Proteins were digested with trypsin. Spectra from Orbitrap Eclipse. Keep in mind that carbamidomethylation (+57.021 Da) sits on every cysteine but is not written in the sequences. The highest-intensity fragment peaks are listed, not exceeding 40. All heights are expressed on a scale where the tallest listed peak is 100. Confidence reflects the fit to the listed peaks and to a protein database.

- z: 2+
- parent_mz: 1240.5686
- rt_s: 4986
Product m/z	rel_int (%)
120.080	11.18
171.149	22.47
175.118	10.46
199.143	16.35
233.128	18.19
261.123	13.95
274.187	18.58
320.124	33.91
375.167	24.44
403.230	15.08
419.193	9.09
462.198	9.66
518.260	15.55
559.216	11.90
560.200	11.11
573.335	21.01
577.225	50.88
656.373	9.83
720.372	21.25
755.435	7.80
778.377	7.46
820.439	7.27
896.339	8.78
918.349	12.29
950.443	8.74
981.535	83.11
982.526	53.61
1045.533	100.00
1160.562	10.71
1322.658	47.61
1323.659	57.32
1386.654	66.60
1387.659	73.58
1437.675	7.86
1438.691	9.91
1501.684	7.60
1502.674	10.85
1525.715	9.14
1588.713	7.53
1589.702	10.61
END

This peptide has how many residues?
22 residues.

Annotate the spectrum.
175.12: y1+ +R, 274.19: y2+ +V, 573.34: y5+ +GIE, 720.37: y6+ +M(ox), 1045.53: y9+ +PEV, 1160.56: y10+ +D, 1386.65: y12+ +PE, 1501.68: y13+ +D, 1588.71: y14+ +S, 199.14: b2+ +VV, 403.23: b4+ +FG, 518.26: b5+ +D, 778.38: b7+ +PY, 656.37: y6-CH4SO+, 755.44: y7-CH4SO+, 981.54: y9-CH4SO+, 1322.66: y12-CH4SO+, 1437.68: y13-CH4SO+, 171.15: a2+, 320.12: int. FGD, 375.17: int. PYN, 419.19: int. VFGD, 462.20: int. PYNS, 577.23: int. PYNSD, 120.08: immonium F, 1323.66: y12-CH4SO+ isotope, 1387.66: y12+ isotope, 1438.69: y13-CH4SO+ isotope

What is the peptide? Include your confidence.
VVFGDPYNSDPEDPEVM(ox)GIEVR, 99%

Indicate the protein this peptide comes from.
Mg-protoporphyrin IX chelatase (ChlI, G9FRT5, Pisum sativum), residues 139 to 160.

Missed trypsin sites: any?
No missed cleavages.